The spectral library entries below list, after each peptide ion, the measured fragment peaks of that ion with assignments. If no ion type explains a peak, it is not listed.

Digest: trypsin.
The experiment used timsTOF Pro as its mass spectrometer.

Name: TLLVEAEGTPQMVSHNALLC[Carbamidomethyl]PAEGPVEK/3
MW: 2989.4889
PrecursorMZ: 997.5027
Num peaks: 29
328.23 23 b3
399.30 6 a4
427.29 13 b4
529.30 4 y5
538.32 8 b5-H2O
556.34 6 b5
609.36 3 b6-H2O
627.37 3 b6
738.40 4 b7-H2O
756.41 10 b7
795.43 4 b8-H2O
811.42 3 y15++
813.43 3 b8
826.43 14 y8
914.48 11 b9
986.45 11 y9
990.49 9 y18++
1003.03 4 b19++
1099.54 9 y10
2077.02 39 y19
2178.07 13 y20
2235.08 57 y21
2364.13 56 y22
2435.17 58 y23
2546.20 8 y24-H2O
2564.21 100 y24
2663.28 42 y25
2776.36 21 y26
2990.50 15 p
Match confidence: very high

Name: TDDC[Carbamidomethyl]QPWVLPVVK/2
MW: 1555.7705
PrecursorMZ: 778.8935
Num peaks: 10
332.11 10 b3
383.21 8 PWV internal
442.30 31 y4
469.30 8 y8++
555.38 23 y5
620.20 12 b5
654.45 6 y6
840.53 14 y7
937.59 100 y8
1048.62 4 y9-NH3
Match confidence: very high

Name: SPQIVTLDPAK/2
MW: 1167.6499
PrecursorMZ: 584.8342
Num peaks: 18
313.15 17 b3
315.20 100 y3
426.24 17 b4
430.23 34 y4
438.27 15 PQIV internal
484.28 9 y9-NH3++
526.29 6 y5-NH3
532.80 5 y10-NH3++
541.32 6 y10++
626.35 12 b6
644.36 63 y6
725.42 13 y7-H2O
743.43 87 y7
854.46 7 b8
856.51 69 y8
933.51 4 b9-H2O
967.55 20 y9-NH3
984.58 29 y9
Match confidence: very high